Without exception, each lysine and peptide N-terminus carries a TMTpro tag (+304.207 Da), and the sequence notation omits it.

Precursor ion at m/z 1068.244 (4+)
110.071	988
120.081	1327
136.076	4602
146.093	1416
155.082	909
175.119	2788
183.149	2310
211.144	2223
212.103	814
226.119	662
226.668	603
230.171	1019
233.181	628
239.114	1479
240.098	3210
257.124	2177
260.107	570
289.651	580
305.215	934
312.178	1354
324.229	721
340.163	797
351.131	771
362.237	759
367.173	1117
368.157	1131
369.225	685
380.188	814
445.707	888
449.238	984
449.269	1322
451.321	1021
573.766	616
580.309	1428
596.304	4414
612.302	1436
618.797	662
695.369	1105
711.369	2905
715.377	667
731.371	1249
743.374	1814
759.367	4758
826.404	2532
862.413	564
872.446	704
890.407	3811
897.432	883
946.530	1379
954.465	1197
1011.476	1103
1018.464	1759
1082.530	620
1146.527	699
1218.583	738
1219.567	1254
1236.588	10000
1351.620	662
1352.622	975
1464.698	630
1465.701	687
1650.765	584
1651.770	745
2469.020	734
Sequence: GSM(ox)YMQQQQPLLSTQDFNMAADIDPQNADVYHHR 95%
Molecular formula: C176[13C]7H278N50[15N]2O60S3; Theoretical neutral mass: 4268.9639 Da; Share of listed intensity explained: 74%; Source protein: Mitochondrial import receptor subunit TOM70 (TOMM70, O94826); Species: Homo sapiens; Measured neutral mass: 4268.947 Da
Identified fragments: 1236.588 [y(10)], 759.367 [b(4)], 136.076 [Imm-Y], 596.304 [b(3)], 890.407 [b(5)], 711.369 [y(5)], 175.119 [y(1)], 826.404 [y(6)], 183.149 [int. PL-CO], 211.144 [int. PL], 257.124 [int. QQ], 1018.464 [b(6)], 612.302 [y(4)], 312.178 [y(2)], 120.081 [Imm-F], 449.269 [b(2)], 1219.567 [y(10)-NH3], 731.371 [a(4)], 954.465 [b(6)-CH4SO], 695.369 [b(4)-CH4SO], 1011.476 [y(8)], 110.071 [Imm-H], 449.238 [y(3)], 1352.622 [y(11) iso1], 305.215 [whole tag], 897.432 [y(7)], 340.163 [int. PQN], 362.237 [b(1)], 1651.770 [y(14) iso1], 1218.583 [y(10)-H2O], 324.229 [int. PLL], 1146.527 [b(7)], 1465.701 [y(12) iso1], 226.119 [int. QP], 1351.620 [y(11)], 618.797 [y(10)++], 1464.698 [y(12)], 1082.530 [b(7)-CH4SO], 1650.765 [y(14)], 260.107 [int. MQ], 862.413 [a(5)]

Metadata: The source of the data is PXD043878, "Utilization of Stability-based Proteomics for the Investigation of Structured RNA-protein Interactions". Sample: Homo sapiens. Sample conditions: strain: LNCaP; material: nuclear lysate. The proteins had been digested by trypsin. Instrument: Orbitrap Exploris 480 (fragmentation by HCD).